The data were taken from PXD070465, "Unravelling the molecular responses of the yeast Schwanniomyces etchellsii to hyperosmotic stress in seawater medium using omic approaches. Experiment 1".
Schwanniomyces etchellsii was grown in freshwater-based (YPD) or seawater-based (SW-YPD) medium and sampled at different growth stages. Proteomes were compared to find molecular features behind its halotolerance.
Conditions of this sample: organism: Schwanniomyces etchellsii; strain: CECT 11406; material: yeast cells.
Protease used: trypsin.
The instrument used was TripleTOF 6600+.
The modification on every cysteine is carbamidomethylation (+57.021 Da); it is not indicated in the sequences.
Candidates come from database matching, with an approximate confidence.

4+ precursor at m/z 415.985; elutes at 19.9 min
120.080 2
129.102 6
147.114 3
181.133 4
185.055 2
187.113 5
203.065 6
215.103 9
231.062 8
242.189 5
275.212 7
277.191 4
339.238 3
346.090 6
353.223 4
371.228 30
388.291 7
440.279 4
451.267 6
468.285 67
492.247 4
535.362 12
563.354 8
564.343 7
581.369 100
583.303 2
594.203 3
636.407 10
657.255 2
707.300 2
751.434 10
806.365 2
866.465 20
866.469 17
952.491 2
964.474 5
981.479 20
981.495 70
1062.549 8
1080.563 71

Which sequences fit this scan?
* KLEPLVDDDTFLKK | 99%

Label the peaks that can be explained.
120.08 imm. F
129.10 y1-H2O
147.11 y1
215.10 int. VD
231.06 int. DD
242.19 b2
275.21 y2
346.09 int. DDD
353.22 b3-H2O
371.23 b3
388.29 y3
451.27 b4-NH3
468.29 b4
535.36 y4
563.35 b5-H2O
564.34 b5-NH3
581.37 b5
636.41 y5
751.43 y6
866.47 y7
964.47 y8-NH3
981.50 y8
1062.55 y9-H2O
1080.56 y9